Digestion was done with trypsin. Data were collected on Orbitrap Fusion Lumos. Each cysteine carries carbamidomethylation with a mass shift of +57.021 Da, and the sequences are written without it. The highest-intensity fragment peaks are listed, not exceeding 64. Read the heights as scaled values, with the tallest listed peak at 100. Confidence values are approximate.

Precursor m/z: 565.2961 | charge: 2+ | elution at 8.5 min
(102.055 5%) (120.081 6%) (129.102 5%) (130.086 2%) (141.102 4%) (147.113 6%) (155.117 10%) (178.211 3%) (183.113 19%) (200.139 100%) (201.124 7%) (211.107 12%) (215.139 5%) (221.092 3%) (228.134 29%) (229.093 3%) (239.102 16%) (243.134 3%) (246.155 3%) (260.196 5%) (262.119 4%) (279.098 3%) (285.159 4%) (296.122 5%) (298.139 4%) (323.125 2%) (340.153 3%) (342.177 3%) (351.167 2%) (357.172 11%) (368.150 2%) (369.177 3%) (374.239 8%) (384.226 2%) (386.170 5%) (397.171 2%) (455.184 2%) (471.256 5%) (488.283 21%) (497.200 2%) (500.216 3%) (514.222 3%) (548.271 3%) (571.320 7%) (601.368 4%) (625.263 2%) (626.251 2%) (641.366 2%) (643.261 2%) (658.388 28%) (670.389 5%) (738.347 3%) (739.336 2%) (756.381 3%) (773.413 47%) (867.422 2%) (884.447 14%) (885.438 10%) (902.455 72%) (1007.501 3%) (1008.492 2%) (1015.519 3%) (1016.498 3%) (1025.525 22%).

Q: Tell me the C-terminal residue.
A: Lysine, K.

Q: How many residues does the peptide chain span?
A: It contains 10 residues.

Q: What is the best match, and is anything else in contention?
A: NLEDGINNLK (0.99)

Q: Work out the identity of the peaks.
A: 102.055 immonium E, 129.102 y1-H2O, 130.086 y1-NH3, 147.113 y1, 200.139 a2, 211.107 b2-NH3, 215.139 internal LE-CO, 228.134 b2, 229.093 internal NN, 243.134 internal LE, 260.196 y2, 340.153 b3-NH3, 342.177 internal INN, 357.172 b3, 374.239 y3, 471.256 y4-NH3, 488.283 y4, 601.368 y5, 641.366 y6-NH3, 658.388 y6, 738.347 b7-H2O, 756.381 y7-NH3, 773.413 y7, 884.447 y8-H2O, 885.438 y8-NH3, 902.455 y8

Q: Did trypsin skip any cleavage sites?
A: None.

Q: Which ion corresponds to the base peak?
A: The peak at m/z 200.139 is assigned to a2, which represents the first 2 residues (NL), charge 1+, minus CO.

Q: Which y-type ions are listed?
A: y1, y2, y3, y4, y5, y6, y7 and y8.

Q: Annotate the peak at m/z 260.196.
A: The ion y2 accounts for m/z 260.196: the last 2 residues (LK), charge 1+.